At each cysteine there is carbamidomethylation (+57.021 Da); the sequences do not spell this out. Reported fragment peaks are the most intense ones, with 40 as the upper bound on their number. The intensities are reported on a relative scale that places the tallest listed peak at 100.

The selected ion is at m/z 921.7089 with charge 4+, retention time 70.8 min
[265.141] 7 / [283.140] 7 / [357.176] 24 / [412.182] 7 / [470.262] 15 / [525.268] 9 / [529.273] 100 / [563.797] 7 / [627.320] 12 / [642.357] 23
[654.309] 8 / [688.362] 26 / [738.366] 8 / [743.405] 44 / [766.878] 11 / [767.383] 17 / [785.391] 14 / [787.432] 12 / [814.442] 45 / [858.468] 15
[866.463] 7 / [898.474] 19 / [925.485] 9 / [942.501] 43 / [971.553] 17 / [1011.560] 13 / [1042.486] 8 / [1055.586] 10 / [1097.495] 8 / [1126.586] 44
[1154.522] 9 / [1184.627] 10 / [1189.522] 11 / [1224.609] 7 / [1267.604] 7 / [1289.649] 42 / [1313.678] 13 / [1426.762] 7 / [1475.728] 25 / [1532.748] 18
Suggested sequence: RQDQVGTLLDYWGPEELQELEEIQATLPAEGR 0.99
Molecular formula: C161H251N43O56
Theoretical neutral mass: 3682.8115 Da
Error: -1.4 ppm
Explained intensity: 72%
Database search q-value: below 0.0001
Protein: Hsp70 family protein (H16_A1624, Q0KB65)
Organism: Cupriavidus necator
Precursor neutral mass: 3682.806 Da
What each peak is:
[265.141] 7 [y5²⁺] / [283.140] 7 [?] / [357.176] 24 [?] / [412.182] 7 [?] / [470.262] 15 [?] / [525.268] 9 [?] / [529.273] 100 [y5] / [563.797] 7 [b10²⁺] / [627.320] 12 [b5] / [642.357] 23 [y6]
[654.309] 8 [?] / [688.362] 26 [?] / [738.366] 8 [b12²⁺] / [743.405] 44 [y7] / [766.878] 11 [b13²⁺] / [767.383] 17 [b7-H2O] / [785.391] 14 [b7] / [787.432] 12 [?] / [814.442] 45 [y8] / [858.468] 15 [?]
[866.463] 7 [?] / [898.474] 19 [b8] / [925.485] 9 [?] / [942.501] 43 [y9] / [971.553] 17 [?] / [1011.560] 13 [b9] / [1042.486] 8 [?] / [1055.586] 10 [y10] / [1097.495] 8 [?] / [1126.586] 44 [b10]
[1154.522] 9 [?] / [1184.627] 10 [y11] / [1189.522] 11 [?] / [1224.609] 7 [?] / [1267.604] 7 [?] / [1289.649] 42 [b11] / [1313.678] 13 [y12] / [1426.762] 7 [y13] / [1475.728] 25 [b12] / [1532.748] 18 [b13]

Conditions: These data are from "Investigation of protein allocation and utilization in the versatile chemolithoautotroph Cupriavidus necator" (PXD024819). The sample originates from Cupriavidus necator H16. Experimental condition: strain: H16 (DSM 428); genome: GCA_000009285.2; material: whole cells; setting: chemostat steady state; medium: minimal medium, ammonium limitation (fructose carbon source); dilution rate: 0.20 per hour. The proteins were cleaved with trypsin. The mass spectrometer used was Q Exactive HF, with HCD as the fragmentation method.